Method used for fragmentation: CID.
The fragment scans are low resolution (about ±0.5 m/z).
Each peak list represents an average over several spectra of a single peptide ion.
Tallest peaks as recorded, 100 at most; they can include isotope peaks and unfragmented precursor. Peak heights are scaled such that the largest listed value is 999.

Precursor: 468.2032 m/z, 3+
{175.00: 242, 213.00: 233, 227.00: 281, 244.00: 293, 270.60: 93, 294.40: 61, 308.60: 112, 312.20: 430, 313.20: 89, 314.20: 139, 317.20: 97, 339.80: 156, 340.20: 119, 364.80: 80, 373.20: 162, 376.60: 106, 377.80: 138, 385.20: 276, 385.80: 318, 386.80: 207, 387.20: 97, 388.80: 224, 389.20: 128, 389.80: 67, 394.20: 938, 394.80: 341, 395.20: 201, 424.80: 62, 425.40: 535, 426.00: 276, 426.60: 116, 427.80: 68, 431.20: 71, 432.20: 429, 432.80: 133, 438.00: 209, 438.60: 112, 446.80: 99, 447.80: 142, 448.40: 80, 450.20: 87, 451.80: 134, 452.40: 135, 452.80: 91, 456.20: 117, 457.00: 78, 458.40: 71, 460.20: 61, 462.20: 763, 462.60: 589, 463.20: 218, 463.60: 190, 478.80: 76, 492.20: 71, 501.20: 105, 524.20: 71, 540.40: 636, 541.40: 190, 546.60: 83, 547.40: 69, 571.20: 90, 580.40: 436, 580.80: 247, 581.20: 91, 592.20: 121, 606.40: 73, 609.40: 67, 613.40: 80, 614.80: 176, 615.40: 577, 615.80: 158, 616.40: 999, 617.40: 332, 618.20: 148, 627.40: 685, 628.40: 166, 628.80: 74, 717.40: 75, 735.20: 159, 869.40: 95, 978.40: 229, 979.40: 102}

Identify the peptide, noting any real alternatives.
SRPC[+57.0215]DC[+57.0215]SDLHR
Reliability: confident
Not ruled out: n/a

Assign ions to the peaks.
y1 (175.00) | y2 (312.20) | y3 (425.40) | y4 (540.40) | y5 (627.40) | y5^2 (314.20) | y6^2 (394.20) | y7^2 (451.80) | y9^2 (580.40) | b4 (501.20) | b5 (616.40) | b5^2 (308.60) | b6^2 (388.80) | b7^2 (432.20) | b8 (978.40) | b9^2 (546.60) | b10^2 (614.80) | y5-18 (609.40) | parent-18^3 (462.20) | y4 M+1 (541.40) | b5 M+1 (617.40) | y5 M+1 (628.40) | b8 M+1 (979.40)

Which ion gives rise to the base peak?
The ion observed at m/z 616.40 is b5. It represents the first 5 residues (SRPCD), charge 1+.

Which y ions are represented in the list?
y1, y2, y3, y4, y5, y6, y7 and y9.

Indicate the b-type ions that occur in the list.
b4, b5, b6, b7, b8, b9 and b10.